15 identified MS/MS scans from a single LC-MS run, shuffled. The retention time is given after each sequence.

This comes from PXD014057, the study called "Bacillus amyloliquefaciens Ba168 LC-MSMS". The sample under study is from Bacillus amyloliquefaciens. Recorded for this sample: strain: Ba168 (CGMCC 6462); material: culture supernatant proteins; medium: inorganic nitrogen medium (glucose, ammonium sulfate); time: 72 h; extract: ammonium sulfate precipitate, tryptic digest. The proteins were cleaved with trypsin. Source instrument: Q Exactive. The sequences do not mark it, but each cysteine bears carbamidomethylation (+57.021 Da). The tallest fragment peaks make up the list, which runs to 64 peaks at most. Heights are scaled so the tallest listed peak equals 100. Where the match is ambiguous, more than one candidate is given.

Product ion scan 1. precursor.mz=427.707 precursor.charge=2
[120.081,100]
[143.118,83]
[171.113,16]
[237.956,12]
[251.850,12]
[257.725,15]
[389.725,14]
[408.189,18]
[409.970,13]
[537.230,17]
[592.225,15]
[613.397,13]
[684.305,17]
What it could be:
#1 GLFETCK 0.98
Ions assigned:
408.189  y3
537.230  y4
684.305  y5
171.113  b2
143.118  a2
120.081  immonium F
Recorded at 35.4 min

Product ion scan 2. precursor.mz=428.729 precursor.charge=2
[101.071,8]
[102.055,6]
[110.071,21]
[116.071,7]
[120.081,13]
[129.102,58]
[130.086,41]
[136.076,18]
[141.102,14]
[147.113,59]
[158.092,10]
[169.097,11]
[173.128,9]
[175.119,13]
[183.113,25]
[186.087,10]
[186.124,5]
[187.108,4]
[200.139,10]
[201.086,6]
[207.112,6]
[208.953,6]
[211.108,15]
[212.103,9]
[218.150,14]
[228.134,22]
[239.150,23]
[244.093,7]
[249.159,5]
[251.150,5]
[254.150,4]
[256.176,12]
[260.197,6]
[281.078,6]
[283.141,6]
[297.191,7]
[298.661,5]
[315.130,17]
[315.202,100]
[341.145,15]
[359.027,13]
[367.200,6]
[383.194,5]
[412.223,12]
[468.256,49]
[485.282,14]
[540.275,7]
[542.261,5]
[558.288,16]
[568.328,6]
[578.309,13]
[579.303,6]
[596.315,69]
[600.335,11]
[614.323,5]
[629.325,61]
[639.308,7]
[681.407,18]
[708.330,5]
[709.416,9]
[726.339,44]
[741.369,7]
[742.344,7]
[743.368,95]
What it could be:
#1 INAENPAK 0.99
Ions assigned:
147.113  y1
218.150  y2
315.202  y3
558.288  y5
629.325  y6
743.368  y7
228.134  b2
542.261  b5
639.308  b6
129.102  y1-H2O
130.086  y1-NH3
297.191  y3-H2O
412.223  y4-NH3
540.275  y5-H2O
726.339  y7-NH3
211.108  b2-NH3
200.139  a2
141.102  internal-PA-CO
158.092  internal-NA-CO
169.097  internal-PA
186.087  internal-NA
201.086  internal-AE
212.103  internal-NP
244.093  internal-EN
283.141  internal-NPA
315.130  internal-NAE
341.145  internal-ENP
102.055  immonium E
Recorded at 15.7 min

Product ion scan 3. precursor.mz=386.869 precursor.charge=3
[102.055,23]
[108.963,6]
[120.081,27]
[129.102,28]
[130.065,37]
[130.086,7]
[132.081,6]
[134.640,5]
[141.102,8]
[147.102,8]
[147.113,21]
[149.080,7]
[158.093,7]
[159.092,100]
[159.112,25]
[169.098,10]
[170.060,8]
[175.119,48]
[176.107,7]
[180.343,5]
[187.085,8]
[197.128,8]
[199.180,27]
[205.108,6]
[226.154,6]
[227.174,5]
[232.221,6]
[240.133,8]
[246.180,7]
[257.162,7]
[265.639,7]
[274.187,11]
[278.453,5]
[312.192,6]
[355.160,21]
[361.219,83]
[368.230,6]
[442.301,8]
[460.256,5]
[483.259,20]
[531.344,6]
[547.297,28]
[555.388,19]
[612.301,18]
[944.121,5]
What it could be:
#1 KPAADEWSVR 0.99
Ions assigned:
175.119  y1
274.187  y2
361.219  y3
547.297  y4
226.154  b2
368.230  b4
483.259  b5
612.301  b6
158.093  y1-NH3
257.162  y2-NH3
265.639  y4-NH3++
176.107  b4-NH3++
141.102  internal-PA-CO
169.098  internal-PA
240.133  internal-PAA
355.160  internal-PAAD
102.055  immonium E
159.092  immonium W
Recorded at 29.1 min

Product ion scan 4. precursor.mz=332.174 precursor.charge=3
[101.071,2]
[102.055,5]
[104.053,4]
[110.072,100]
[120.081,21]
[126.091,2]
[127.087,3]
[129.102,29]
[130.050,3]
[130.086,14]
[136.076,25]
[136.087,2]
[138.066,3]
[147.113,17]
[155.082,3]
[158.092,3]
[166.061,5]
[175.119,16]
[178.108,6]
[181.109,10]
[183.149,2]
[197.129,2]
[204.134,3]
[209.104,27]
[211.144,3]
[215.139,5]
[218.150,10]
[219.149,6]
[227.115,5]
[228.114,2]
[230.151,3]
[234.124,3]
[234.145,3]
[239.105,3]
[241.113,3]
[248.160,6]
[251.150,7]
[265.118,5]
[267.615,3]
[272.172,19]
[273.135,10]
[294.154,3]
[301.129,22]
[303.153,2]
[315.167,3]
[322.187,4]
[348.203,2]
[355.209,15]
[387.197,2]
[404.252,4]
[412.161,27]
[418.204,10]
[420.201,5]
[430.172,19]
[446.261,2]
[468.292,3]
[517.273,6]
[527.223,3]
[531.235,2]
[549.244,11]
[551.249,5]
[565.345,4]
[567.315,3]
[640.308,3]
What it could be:
#1 HYEPIHAK 0.99
Ions assigned:
147.113  y1
218.150  y2
355.209  y3
178.108  y3++
468.292  y4
565.345  y5
301.129  b2
430.172  b3
527.223  b4
640.308  b5
129.102  y1-H2O
130.086  y1-NH3
412.161  b3-H2O
273.135  a2
181.109  internal-HA-CO
183.149  internal-PI-CO
209.104  internal-HA
211.144  internal-PI
251.150  internal-IH
322.187  internal-IHA
348.203  internal-PIH
102.055  immonium E
110.072  immonium H
136.076  immonium Y
Recorded at 15.2 min

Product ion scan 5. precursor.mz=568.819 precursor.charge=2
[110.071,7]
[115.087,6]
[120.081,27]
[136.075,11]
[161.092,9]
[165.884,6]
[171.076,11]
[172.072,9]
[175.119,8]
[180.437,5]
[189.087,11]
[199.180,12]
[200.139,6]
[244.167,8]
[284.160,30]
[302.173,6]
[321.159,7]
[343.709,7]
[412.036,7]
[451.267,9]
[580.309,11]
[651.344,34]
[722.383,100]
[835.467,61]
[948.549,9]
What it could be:
#1 TSLIAAEIYR 0.99
Ions assigned:
175.119  y1
451.267  y3
580.309  y4
651.344  y5
722.383  y6
835.467  y7
948.549  y8
189.087  b2
302.173  b3
321.159  y2-NH3
171.076  b2-H2O
284.160  b3-H2O
161.092  a2
136.075  immonium Y
Recorded at 52.7 min

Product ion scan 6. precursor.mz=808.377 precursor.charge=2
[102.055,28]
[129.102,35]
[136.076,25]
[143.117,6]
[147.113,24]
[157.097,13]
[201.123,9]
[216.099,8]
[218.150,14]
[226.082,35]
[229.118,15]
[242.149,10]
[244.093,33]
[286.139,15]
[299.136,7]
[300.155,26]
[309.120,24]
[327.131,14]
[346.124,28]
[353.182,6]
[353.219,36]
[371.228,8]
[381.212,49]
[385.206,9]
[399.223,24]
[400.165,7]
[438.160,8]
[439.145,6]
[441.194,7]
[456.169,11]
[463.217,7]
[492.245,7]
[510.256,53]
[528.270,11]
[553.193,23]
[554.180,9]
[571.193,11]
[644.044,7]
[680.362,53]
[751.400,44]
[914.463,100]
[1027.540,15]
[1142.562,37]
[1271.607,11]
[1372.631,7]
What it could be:
#1 ENTEDIYAGIEYAK 0.99
Ions assigned:
147.113  y1
218.150  y2
381.212  y3
510.256  y4
680.362  y6
751.400  y7
914.463  y8
1027.540  y9
1142.562  y10
1271.607  y11
244.093  b2
129.102  y1-H2O
201.123  y2-NH3
492.245  y4-H2O
226.082  b2-H2O
327.131  b3-H2O
456.169  b4-H2O
571.193  b5-H2O
102.055  a1
216.099  a2
229.118  internal-DI
242.149  internal-AGI
300.155  internal-GIE
346.124  internal-TED
463.217  internal-DIYA
136.076  immonium Y
Recorded at 51.9 min

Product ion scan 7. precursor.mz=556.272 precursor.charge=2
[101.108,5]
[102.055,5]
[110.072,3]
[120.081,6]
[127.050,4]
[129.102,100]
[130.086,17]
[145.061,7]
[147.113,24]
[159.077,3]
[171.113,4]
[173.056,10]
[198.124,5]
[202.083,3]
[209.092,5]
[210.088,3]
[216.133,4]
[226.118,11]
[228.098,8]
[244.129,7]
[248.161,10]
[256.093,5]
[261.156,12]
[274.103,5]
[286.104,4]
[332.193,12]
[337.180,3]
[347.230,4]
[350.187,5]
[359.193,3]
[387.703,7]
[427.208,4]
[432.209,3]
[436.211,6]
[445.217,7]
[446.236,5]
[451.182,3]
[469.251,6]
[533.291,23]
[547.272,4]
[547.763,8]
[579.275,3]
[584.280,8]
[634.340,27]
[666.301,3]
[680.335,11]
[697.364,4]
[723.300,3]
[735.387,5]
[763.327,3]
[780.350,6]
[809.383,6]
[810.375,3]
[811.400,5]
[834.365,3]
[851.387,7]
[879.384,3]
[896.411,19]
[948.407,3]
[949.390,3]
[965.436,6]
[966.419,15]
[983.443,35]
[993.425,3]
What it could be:
#1 KSSEFSNANK 0.99
Ions assigned:
147.113  y1
261.156  y2
332.193  y3
446.236  y4
680.335  y6
809.383  y7
896.411  y8
983.443  y9
216.133  b2
432.209  b4
579.275  b5
666.301  b6
780.350  b7
851.387  b8
965.436  b9
129.102  y1-H2O
130.086  y1-NH3
244.129  y2-NH3
879.384  y8-NH3
966.419  y9-NH3
198.124  b2-H2O
763.327  b7-NH3
834.365  b8-NH3
948.407  b9-NH3
101.108  a1
547.272  prec-H2O++
547.763  prec-NH3++
202.083  internal-SN
451.182  internal-SSEF
102.055  immonium E
120.081  immonium F
Recorded at 13.5 min

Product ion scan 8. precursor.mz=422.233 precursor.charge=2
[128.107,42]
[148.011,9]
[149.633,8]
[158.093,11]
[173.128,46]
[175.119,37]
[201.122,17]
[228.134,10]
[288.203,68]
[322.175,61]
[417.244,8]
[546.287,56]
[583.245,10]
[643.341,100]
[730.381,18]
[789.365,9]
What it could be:
#1 VTPEELR 0.99
Ions assigned:
175.119  y1
288.203  y2
417.244  y3
546.287  y4
643.341  y5
322.175  y5++
201.122  b2
158.093  y1-NH3
173.128  a2
Recorded at 25.6 min

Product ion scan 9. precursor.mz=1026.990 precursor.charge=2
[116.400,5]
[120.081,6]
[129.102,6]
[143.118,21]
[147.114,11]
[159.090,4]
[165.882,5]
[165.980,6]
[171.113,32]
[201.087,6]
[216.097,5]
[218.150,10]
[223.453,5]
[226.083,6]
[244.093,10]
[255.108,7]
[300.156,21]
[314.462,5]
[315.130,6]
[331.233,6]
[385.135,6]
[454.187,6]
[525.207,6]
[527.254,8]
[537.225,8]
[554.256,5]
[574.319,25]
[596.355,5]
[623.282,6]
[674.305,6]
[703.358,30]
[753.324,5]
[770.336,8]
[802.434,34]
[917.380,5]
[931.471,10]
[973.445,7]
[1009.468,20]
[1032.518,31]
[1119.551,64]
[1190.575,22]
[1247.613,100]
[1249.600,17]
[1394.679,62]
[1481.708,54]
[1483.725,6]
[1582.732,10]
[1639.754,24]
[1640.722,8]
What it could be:
#1 VAENGTSFGASTEVENELAK 0.99
Ions assigned:
147.114  y1
218.150  y2
331.233  y3
574.319  y5
703.358  y6
802.434  y7
931.471  y8
1032.518  y9
1119.551  y10
1190.575  y11
1247.613  y12
1394.679  y13
1481.708  y14
1582.732  y15
1639.754  y16
171.113  b2
300.156  b3
129.102  y1-H2O
454.187  b5-NH3
554.256  b6-H2O
143.118  a2
201.087  internal-AE
216.097  internal-GAS
226.083  internal-EN-H2O
244.093  internal-EN
315.130  internal-AEN
120.081  immonium F
Recorded at 51.7 min

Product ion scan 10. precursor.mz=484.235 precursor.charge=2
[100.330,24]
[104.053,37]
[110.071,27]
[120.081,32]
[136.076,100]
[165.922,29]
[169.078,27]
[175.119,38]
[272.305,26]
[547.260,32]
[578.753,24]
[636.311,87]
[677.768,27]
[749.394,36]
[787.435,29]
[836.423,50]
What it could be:
#1 MSIFNEAR 0.99
Ions assigned:
175.119  y1
636.311  y5
749.394  y6
836.423  y7
104.053  immonium M
120.081  immonium F
Recorded at 46.8 min

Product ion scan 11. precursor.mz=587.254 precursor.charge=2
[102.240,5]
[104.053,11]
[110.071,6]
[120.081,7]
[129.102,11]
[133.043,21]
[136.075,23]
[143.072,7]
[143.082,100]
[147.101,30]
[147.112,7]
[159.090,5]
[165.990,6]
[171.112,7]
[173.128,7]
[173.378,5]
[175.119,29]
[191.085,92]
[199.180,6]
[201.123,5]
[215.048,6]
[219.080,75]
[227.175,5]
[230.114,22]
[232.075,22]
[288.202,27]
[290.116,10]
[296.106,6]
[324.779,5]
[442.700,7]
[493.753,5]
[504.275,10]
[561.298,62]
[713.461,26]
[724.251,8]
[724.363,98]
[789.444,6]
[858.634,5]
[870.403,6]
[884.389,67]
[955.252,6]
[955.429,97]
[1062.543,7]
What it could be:
#1 SMACYGSELR 0.99
Ions assigned:
175.119  y1
288.202  y2
504.275  y4
561.298  y5
724.363  y6
884.389  y7
442.700  y7++
955.429  y8
219.080  b2
290.116  b3
191.085  a2
232.075  internal-AC
104.053  immonium M
133.043  immonium C(cam)
136.075  immonium Y
Recorded at 36.6 min

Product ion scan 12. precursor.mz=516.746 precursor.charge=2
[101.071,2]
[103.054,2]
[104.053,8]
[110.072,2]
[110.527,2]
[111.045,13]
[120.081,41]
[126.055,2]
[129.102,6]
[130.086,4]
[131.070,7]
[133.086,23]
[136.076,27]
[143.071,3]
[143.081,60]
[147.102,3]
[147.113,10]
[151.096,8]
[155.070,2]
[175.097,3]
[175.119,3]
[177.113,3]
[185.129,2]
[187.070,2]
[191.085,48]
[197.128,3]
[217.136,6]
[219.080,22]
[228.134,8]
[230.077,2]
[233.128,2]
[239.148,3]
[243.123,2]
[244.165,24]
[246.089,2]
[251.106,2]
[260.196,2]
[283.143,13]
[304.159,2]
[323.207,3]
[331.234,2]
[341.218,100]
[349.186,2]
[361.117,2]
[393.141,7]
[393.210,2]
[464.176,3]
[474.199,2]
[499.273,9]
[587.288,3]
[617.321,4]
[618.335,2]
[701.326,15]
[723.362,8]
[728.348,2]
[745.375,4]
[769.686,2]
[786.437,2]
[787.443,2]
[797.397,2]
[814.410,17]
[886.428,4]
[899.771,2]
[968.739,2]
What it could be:
#1 SMLNMDPPK 0.99
Ions assigned:
147.113  y1
244.165  y2
341.218  y3
587.288  y5
701.326  y6
814.410  y7
219.080  b2
129.102  y1-H2O
130.086  y1-NH3
323.207  y3-H2O
191.085  a2
228.134  internal-LN
246.089  internal-NM
361.117  internal-NMD
474.199  internal-LNMD
104.053  immonium M
Recorded at 42.7 min

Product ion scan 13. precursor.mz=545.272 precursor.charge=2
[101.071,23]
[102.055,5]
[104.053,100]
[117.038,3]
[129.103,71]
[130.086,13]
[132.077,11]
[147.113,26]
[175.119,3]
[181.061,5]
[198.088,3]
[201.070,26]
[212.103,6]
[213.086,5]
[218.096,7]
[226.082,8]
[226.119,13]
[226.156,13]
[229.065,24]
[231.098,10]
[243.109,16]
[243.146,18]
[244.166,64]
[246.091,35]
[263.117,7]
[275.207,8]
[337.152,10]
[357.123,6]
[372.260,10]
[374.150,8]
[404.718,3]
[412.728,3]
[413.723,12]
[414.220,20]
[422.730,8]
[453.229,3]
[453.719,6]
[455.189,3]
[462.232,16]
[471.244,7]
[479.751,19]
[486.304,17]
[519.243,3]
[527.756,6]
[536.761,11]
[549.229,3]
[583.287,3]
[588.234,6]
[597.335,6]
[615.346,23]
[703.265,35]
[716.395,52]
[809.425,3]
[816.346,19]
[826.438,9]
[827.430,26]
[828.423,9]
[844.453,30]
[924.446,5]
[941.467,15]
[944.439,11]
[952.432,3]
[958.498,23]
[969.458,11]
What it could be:
#1 MNQTENKPK 0.99
Ions assigned:
147.113  y1
244.166  y2
372.260  y3
486.304  y4
615.346  y5
716.395  y6
844.453  y7
422.730  y7++
958.498  y8
479.751  y8++
246.091  b2
374.150  b3
129.103  y1-H2O
130.086  y1-NH3
226.156  y2-H2O
597.335  y5-H2O
826.438  y7-H2O
827.430  y7-NH3
413.723  y7-H2O++
414.220  y7-NH3++
941.467  y8-NH3
471.244  y8-NH3++
229.065  b2-NH3
357.123  b3-NH3
218.096  a2
536.761  prec-NH3++
213.086  internal-TE-H2O
231.098  internal-TE
243.109  internal-NQ
243.146  internal-NK
101.071  immonium Q
102.055  immonium E
104.053  immonium M
Recorded at 11.7 min

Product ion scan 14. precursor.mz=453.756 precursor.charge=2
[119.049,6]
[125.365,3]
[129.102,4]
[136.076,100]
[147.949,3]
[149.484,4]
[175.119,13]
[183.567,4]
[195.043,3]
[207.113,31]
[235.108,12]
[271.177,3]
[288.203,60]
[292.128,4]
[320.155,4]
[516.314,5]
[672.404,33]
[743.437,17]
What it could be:
#1 YAGVIDLR 0.99
Ions assigned:
175.119  y1
288.203  y2
516.314  y4
672.404  y6
743.437  y7
235.108  b2
292.128  b3
271.177  y2-NH3
207.113  a2
136.076  immonium Y
Recorded at 47.5 min

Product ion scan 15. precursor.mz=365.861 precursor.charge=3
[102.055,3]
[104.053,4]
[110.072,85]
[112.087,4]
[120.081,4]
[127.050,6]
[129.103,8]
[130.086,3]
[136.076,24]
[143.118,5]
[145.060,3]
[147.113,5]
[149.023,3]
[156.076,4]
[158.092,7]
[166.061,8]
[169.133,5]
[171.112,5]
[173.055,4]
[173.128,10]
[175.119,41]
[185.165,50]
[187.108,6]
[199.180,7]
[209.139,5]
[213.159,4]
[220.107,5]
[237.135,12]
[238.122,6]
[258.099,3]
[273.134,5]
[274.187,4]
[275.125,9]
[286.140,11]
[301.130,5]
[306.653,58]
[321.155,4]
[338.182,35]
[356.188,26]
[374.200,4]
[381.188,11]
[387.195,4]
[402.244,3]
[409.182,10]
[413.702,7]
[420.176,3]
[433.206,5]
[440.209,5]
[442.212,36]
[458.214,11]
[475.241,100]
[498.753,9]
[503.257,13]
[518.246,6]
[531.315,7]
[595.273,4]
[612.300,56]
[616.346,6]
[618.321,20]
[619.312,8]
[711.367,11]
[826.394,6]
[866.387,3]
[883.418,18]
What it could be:
#1 VIGDVHHYR 0.99
Ions assigned:
175.119  y1
338.182  y2
475.241  y3
238.122  y3++
612.300  y4
306.653  y4++
711.367  y5
356.188  y5++
826.394  y6
413.702  y6++
883.418  y7
442.212  y7++
498.753  y8++
213.159  b2
158.092  y1-NH3
321.155  y2-NH3
458.214  y3-NH3
595.273  y4-NH3
866.387  y7-NH3
433.206  y7-H2O++
185.165  a2
143.118  internal-IG-CO
145.060  internal-GD-CO
171.112  internal-IG
173.055  internal-GD
209.139  internal-VH-CO
237.135  internal-VH
273.134  internal-HY-CO
275.125  internal-HH
286.140  internal-IGD
301.130  internal-HY
409.182  internal-GDVH
110.072  immonium H
112.087  immonium R-NH3
136.076  immonium Y
Recorded at 18.6 min